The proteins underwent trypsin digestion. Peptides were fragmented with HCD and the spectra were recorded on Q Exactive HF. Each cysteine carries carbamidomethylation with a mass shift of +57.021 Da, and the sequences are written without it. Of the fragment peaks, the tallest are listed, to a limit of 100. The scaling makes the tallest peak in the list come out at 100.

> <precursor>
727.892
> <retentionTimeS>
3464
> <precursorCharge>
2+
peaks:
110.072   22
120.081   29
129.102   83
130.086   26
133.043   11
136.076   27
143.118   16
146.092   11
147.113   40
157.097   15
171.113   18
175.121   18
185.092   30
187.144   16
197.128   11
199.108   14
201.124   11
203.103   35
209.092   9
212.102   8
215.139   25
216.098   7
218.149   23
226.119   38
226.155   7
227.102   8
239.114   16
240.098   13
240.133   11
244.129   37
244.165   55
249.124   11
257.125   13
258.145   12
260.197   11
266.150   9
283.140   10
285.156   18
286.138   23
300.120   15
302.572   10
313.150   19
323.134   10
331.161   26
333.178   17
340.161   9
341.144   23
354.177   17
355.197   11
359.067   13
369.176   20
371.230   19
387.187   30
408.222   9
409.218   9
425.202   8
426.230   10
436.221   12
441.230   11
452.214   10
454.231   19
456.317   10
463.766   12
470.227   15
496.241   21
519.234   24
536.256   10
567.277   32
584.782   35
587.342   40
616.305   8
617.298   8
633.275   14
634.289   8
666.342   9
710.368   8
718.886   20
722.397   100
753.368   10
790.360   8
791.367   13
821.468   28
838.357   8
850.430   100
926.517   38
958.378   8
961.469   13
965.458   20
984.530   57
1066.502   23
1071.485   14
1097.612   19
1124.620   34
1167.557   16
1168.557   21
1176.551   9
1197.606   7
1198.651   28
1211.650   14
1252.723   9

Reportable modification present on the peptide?
No modification to report.

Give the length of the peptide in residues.
A total of 12 residues.

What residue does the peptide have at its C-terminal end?
R, arginine.

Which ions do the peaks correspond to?
175.121 is y(1), 722.397 is y(6), 821.468 is y(7), 984.530 is y(8), 1097.612 is y(9), 1198.651 is y(10), 257.125 is b(2), 239.114 is b(2)-18, 240.098 is b(2)-17, 340.161 is b(3)-18, 341.144 is b(3)-17, 454.231 is b(4)-17, 616.305 is b(5)-18, 617.298 is b(5)-17, 718.886 is precursor-18^2, 354.177 is internal QPQ, 136.076 is immonium Y

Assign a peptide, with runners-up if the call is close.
{"QQTIYVPQPQPR": "near certain, 99%"}
Probable co-eluting peptide: GDITTDPSVAYDAK, 2+, precursor 726.85. Ions: 147.113 is y(1), 218.149 is y(2), 333.178 is y(3), 387.187 is b(4), 496.241 is y(4), 567.277 is y(5), 850.430 is y(8), 965.458 is y(9), 1066.502 is y(10), 1167.557 is y(11)